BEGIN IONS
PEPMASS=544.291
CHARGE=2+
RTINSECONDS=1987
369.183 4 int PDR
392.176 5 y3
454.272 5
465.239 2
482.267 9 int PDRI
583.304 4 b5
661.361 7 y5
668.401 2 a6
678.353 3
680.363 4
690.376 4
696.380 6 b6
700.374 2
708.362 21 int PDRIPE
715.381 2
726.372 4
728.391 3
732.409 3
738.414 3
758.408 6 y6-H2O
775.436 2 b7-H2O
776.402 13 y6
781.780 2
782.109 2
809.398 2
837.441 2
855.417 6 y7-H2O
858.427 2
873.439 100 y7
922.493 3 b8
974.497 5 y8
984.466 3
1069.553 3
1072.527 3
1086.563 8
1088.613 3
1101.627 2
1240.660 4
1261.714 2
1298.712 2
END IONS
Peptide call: LTPDRIPEF - secure, 99%
Modified residues: none | Elemental formula: C50H78N12O15 | Calculated monoisotopic mass: 1086.5710 Da | Bonds covered: 7 of 8 | From protein: C2 calcium-dependent domain-containing protein 4A (C2CD4A, Q8NCU7) | Location: 41-49 | Organism: Homo sapiens | Measured neutral mass: 1086.567 Da

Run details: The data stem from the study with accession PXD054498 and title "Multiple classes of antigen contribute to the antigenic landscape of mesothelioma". Organism(s): Homo sapiens. Sample conditions: material: pleural effusion cells; clinical group: epithelioid malignant pleural mesothelioma; extract: HLA class I peptides (W6/32 immunoprecipitation). The spectra come from peptides that were not subjected to protease digestion. The instrument used was Bruker Daltonics timsTOF series.